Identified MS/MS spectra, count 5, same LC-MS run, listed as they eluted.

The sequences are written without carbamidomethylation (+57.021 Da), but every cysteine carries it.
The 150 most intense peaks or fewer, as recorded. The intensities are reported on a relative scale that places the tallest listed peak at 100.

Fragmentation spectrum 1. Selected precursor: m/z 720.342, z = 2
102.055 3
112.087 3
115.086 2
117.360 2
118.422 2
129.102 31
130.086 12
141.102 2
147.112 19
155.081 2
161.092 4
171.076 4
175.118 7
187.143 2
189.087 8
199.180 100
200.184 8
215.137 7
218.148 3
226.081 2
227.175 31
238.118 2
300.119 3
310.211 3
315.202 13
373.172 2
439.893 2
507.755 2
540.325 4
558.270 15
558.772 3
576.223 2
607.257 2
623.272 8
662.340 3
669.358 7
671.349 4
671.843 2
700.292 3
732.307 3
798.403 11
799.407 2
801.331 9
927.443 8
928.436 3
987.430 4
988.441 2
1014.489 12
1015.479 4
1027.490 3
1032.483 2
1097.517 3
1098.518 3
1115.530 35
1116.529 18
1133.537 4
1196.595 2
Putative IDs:
* LITSEEERS[Phospho]PAK (very strong, 99%)
Monoisotopic mass: 1438.6705 Da
Intensity explained: 79%
Bonds covered: 4 of 11
Precursor neutral mass: 1438.669 Da
Order taken from the database: T3-S9
Annotated peaks: 199.180 a2 | 1115.530 y10-H3PO4 | 129.102 y1-H2O | 227.175 b2 | 147.112 y1 | 1116.529 y10-H3PO4 13C | 558.270 y10-H3PO4 2+ | 315.202 y3 | 1014.489 y9-H3PO4 | 130.086 y1-NH3 | 798.403 y7-H3PO4 | 189.087 int. TS | 927.443 y8-H3PO4 | 200.184 a2 13C | 215.137 int. IT | 540.325 y5-H3PO4 | 171.076 int. TS-H2O | 671.349 prec-H3PO4 2+ | 161.092 int. TS-CO | 112.087 immonium R-NH3 | 218.148 y2 | 310.211 b3-H2O | 102.055 immonium E | 558.772 y10-H3PO4 2+ 13C | 799.407 y7-H3PO4 13C | 607.257 y10 2+ | 187.143 int. IT-CO

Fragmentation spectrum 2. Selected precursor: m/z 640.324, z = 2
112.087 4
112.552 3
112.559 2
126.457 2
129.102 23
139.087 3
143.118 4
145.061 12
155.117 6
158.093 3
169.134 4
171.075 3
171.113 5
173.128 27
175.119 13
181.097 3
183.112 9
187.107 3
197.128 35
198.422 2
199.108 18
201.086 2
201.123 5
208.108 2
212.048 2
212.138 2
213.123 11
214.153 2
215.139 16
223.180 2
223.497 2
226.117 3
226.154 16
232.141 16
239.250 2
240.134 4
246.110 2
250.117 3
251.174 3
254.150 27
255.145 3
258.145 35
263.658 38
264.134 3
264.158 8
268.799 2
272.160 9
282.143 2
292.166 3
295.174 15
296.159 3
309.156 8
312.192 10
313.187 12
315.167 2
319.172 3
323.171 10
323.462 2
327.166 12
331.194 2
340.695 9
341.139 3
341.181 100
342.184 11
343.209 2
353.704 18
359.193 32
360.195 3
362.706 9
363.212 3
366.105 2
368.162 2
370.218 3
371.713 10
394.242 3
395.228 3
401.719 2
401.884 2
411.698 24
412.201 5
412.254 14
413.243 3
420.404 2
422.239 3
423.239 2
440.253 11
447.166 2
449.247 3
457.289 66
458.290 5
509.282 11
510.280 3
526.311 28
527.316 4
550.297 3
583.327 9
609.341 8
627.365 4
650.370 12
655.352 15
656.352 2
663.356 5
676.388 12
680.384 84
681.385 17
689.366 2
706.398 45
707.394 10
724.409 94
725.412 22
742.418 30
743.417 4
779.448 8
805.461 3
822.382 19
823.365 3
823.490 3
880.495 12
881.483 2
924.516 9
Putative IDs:
* SGLTVPTS[Phospho]PKGR (very strong, 98%)
Monoisotopic mass: 1278.6333 Da
Intensity explained: 42%
Bonds covered: 7 of 11
Precursor neutral mass: 1278.633 Da
Order taken from the database: S1-G2, P6-S8, P9-K10
Annotated peaks: 341.181 b4-H2O | 724.409 y7-H3PO4 | 457.289 y4 | 258.145 b3 | 359.193 b4 | 526.311 y5-H3PO4 | 254.150 int. GLT-H2O | 411.698 y7 2+ | 725.412 y7-H3PO4 13C | 822.382 y7 | 232.141 y2 | 175.119 y1 | 145.061 b2 | 440.253 b5-H2O | 342.184 b4-H2O 13C | 362.706 y7-H3PO4 2+ | 272.160 int. GLT | 412.201 y7 2+ 13C | 458.290 y4 13C | 240.134 b3-H2O | 112.087 immonium R-NH3 | 527.316 y5-H3PO4 13C | 823.365 b8 | 158.093 y1-NH3 | 360.195 b4 13C | 366.105 int. PTS[Phospho] | 343.209 y3-NH3

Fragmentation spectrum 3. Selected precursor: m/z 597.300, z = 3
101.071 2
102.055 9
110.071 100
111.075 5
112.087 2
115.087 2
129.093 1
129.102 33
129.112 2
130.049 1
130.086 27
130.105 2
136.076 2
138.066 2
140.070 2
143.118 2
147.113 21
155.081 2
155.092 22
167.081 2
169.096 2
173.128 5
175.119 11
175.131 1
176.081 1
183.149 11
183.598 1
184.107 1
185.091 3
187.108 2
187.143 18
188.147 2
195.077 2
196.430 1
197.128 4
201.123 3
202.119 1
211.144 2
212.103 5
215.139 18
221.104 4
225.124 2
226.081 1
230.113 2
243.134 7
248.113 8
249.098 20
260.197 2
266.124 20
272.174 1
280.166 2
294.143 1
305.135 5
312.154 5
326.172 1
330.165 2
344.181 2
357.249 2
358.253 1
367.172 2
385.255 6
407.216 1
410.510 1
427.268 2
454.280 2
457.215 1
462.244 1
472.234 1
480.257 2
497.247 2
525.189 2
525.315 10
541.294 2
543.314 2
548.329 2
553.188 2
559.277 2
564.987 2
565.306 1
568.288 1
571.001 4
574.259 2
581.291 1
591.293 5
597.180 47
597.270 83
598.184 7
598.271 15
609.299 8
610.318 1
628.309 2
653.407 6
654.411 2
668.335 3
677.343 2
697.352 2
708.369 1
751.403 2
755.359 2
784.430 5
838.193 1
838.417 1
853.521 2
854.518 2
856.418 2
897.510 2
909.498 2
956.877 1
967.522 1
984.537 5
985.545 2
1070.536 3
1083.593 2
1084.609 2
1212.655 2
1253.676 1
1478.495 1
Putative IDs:
* HQTLEVSLSRDS[Phospho]PLK (strong, 90%)
* HQTLEVSLS[Phospho]RDSPLK (very weak, 5%)
Monoisotopic mass: 1788.8771 Da
Intensity explained: 53%
Bonds covered: 8 of 14
Precursor neutral mass: 1788.878 Da
Order taken from the database: H1-Q2, S7-S12
Annotated peaks, assuming the first: 110.071 immonium H | 129.102 y1-H2O | 130.086 y1-NH3 | 147.113 y1 | 249.098 b2-NH3 | 266.124 b2 | 215.139 int. TL | 187.143 int. TL-CO | 183.149 int. PL-CO | 102.055 immonium E | 248.113 b2-H2O | 609.299 b5 | 243.134 int. LE | 784.430 y7-H3PO4 | 173.128 int. SL-CO | 591.293 y10 2+ | 212.103 int. QT-H2O | 111.075 immonium H 13C | 197.128 int. TL-H2O | 668.335 b12-H3PO4 2+ | 201.123 int. SL | 225.124 int. LE-H2O | 260.197 y2 | 230.113 int. QT | 480.257 b4 | 367.172 b3 | 897.510 y8-H3PO4 | 357.249 y3 | 112.087 immonium R-NH3 | 211.144 int. PL | 344.181 int. TLE | 187.108 int. VS | 188.147 int. TL-CO 13C | 1212.655 y11-H3PO4 | 101.071 immonium Q | 169.096 int. VS-H2O | 541.294 y5-H3PO4 | 129.112 immonium R | 708.369 b6 | 462.244 b4-H2O | 202.119 int. QT-CO | 326.172 int. TLE-H2O | 358.253 y3 13C

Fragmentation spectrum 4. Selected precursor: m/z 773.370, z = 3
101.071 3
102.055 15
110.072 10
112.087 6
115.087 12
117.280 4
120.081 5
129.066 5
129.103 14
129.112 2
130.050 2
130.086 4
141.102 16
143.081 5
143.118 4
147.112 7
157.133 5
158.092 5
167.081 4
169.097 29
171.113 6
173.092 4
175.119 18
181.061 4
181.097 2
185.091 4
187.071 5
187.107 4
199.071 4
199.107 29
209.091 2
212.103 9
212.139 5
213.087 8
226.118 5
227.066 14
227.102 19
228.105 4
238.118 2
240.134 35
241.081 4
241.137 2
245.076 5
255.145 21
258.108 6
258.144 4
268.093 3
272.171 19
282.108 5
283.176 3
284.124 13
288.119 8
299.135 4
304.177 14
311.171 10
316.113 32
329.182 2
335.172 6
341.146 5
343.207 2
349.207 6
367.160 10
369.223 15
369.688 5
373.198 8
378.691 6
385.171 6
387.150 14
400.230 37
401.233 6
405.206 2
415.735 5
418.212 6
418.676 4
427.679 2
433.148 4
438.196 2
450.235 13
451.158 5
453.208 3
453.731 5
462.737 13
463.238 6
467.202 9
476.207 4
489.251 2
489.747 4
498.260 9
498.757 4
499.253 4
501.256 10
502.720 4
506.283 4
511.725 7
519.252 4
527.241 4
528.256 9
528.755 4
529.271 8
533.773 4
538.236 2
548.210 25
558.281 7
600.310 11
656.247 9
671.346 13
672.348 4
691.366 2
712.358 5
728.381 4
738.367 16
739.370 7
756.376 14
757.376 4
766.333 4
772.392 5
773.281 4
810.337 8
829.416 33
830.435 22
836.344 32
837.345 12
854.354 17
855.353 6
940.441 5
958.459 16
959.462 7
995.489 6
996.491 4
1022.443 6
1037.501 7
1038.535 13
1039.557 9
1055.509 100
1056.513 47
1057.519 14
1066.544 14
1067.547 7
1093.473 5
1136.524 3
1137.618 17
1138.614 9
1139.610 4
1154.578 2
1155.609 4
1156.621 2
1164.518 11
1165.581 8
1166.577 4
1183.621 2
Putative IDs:
* RFS[Phospho]QGPTPAAAVPEGTAAEGAPR (very strong, 99%)
Monoisotopic mass: 2317.0852 Da
Intensity explained: 66%
Bonds covered: 16 of 22
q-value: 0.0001
Precursor neutral mass: 2317.088 Da
Order taken from the database: R1-F2, S3-T7, G15-T16
Annotated peaks: 1055.509 y11 | 1056.513 y11 13C | 400.230 y4 | 240.134 int. PAA | 829.416 y9 | 836.344 b7-H2O | 199.107 int. PT | 169.097 int. PA | 255.145 y2-NH3 | 227.102 int. PE | 272.171 y2 | 175.119 y1 | 854.354 b7 | 141.102 int. PA-CO | 958.459 y10 | 102.055 immonium E | 304.177 b2 | 756.376 b7-H3PO4 | 1057.519 y11 13C2 | 1066.544 b11-H3PO4 | 462.737 b9-H3PO4 2+ | 284.124 int. PEG | 671.346 y7 | 115.087 int. AA-CO | 837.345 b7-H2O 13C | 600.310 y6 | 1164.518 b11 | 311.171 int. PAAA | 501.256 b4-H3PO4 | 528.256 y11 2+ | 467.202 b8-H2O 2+ | 498.260 b10-H3PO4 2+ | 373.198 b3-H3PO4 | 288.119 int. EGT | 529.271 y5 | 1037.501 y11-H2O | 558.281 b5-H3PO4 | 511.725 b9 2+ | 959.462 y10 13C | 1067.547 b11-H3PO4 13C | 385.171 int. PEGT | 1022.443 b9 | 378.691 b7-H3PO4 2+ | 112.087 immonium R-NH3 | 463.238 b9-H3PO4 2+ 13C | 401.233 y4 13C | 258.108 int. AEG | 855.353 b7 13C | 171.113 int. AV | 143.081 int. AA | 187.071 int. EG | 226.118 int. GAP | 120.081 immonium F | 1093.473 b10 | 158.092 y1-NH3 | 129.066 int. GA | 940.441 y10-H2O | 498.757 b10-H3PO4 2+ 13C | 519.252 y11-H2O 2+ | 502.720 b9-H2O 2+ | 527.241 int. PEGTAA | 757.376 b7-H3PO4 13C | 418.676 b7-H2O 2+ | 533.773 b11-H3PO4 2+ | 228.105 int. PE 13C | 672.348 y7 13C | 143.118 int. AV-CO | 528.755 y11 2+ 13C | 476.207 b8 2+ | 173.092 int. TA | 101.071 immonium Q | 1136.524 a11 | 343.207 y3 | 129.112 a1 | 181.097 int. PT-H2O | 241.137 int. PAA 13C | 1154.578 y12 | 538.236 b10-H2O 2+ | 427.679 b7 2+ | 209.091 int. PE-H2O

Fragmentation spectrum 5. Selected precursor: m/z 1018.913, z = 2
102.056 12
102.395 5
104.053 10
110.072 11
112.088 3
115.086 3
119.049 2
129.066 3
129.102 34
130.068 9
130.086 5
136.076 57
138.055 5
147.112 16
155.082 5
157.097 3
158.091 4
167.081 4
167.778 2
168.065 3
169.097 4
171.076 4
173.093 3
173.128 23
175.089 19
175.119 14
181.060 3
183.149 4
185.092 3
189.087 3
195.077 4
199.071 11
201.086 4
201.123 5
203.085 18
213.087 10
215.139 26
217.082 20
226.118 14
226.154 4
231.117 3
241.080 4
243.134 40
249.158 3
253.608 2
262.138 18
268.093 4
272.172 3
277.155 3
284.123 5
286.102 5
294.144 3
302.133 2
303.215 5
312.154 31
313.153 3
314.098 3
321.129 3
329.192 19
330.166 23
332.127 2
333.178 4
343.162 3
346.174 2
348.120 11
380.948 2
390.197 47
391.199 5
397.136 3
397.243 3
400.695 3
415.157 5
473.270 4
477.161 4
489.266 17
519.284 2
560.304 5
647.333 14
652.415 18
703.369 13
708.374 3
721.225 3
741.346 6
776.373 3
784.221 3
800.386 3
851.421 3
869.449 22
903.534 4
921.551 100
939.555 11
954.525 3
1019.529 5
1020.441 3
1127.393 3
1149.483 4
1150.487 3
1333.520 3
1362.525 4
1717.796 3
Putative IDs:
* LESLYS[Phospho]DEEDESAVGADK (strong, 95%)
Monoisotopic mass: 2035.8147 Da
Intensity explained: 40%
Bonds covered: 11 of 17
Precursor neutral mass: 2035.811 Da
Order taken from the database: L1-E2, L4-D7, E8-D10
Annotated peaks: 136.076 immonium Y | 390.197 y4 | 243.134 b2 | 129.102 y1-H2O | 312.154 b3-H2O | 215.139 a2 | 330.166 b3 | 262.138 y2 | 489.266 y5 | 147.112 y1 | 647.333 y7 | 102.056 immonium E | 130.086 y1-NH3 | 560.304 y6 | 391.199 y4 13C | 333.178 y3 | 1149.483 y11 | 776.373 y8 | 1333.520 y13-H3PO4 | 343.162 int. VGAD | 1150.487 y11 13C

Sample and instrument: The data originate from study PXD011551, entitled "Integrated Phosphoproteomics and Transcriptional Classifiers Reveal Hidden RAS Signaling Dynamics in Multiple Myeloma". The sample was taken from Homo sapiens. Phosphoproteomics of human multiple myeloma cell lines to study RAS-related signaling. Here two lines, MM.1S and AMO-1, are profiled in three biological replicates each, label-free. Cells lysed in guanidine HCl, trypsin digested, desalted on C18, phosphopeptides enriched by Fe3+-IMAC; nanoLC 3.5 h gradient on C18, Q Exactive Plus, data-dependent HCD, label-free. The sample: health: multiple myeloma; strain: MM.1S; extract: phosphopeptide enrichment (Fe3+-IMAC). The sample was digested using trypsin. Measured on Q Exactive Plus (HCD).